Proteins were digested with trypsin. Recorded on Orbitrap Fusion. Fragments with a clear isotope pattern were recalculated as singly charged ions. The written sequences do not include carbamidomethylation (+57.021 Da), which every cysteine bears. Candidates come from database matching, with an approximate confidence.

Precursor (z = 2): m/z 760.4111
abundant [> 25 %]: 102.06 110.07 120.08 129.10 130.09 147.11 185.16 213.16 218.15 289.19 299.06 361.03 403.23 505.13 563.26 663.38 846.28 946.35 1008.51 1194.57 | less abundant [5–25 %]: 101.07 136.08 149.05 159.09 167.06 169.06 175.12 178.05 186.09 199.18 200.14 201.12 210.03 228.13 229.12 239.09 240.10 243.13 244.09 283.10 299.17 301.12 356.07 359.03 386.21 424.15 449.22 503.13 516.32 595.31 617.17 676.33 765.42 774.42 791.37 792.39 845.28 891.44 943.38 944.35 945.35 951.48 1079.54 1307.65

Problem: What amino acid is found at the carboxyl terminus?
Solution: Arginine (R).

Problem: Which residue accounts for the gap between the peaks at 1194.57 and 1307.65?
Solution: The gap is 113.08, which matches leucine or isoleucine (L/I), residue mass 113.08.

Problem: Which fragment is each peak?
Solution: 175.12 = y1 | 595.31 = y5 | 765.42 = y7 | 951.48 = y9 | 1008.51 = y10 | 1079.54 = y11 | 1194.57 = y12 | 1307.65 = y13 | 213.16 = b2 | 185.16 = a2 | 186.09 = int. AGG | 244.09 = int. DAG | 102.06 = imm E | 120.08 = imm F

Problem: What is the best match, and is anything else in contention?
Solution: VLLDAGGEAVTAFTR [99%]